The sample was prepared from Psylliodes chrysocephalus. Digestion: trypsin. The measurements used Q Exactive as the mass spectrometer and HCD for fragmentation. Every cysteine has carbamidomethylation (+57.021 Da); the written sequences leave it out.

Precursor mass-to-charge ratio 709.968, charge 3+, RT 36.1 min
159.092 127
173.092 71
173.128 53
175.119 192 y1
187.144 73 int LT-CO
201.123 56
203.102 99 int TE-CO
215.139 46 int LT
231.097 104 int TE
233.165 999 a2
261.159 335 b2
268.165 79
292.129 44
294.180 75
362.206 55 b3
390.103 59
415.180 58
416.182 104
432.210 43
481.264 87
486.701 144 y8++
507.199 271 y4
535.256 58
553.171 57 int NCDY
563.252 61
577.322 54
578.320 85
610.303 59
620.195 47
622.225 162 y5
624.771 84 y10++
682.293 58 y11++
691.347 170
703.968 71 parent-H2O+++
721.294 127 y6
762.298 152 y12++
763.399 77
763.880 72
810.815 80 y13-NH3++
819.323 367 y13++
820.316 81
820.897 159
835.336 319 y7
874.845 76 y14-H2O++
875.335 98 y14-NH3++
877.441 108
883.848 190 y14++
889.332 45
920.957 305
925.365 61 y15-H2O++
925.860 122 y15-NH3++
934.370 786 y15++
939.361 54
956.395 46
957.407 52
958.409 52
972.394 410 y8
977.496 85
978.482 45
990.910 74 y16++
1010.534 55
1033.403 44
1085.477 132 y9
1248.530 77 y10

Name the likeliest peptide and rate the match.
FLTENCDYIHNVDCGDR (99%)

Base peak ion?
mz=233.165; ion=a2; description=the first 2 residues (FL), charge 1+, minus CO

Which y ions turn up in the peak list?
y1, y4, y5, y6, y7, y8, y9, y10, y11, y12, y13, y14, y15 and y16.

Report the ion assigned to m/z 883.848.
What appears at m/z 883.848 is y14++, namely the last 14 residues (ENCDYIHNVDCGDR), charge 2+.

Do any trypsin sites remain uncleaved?
No missed cleavages.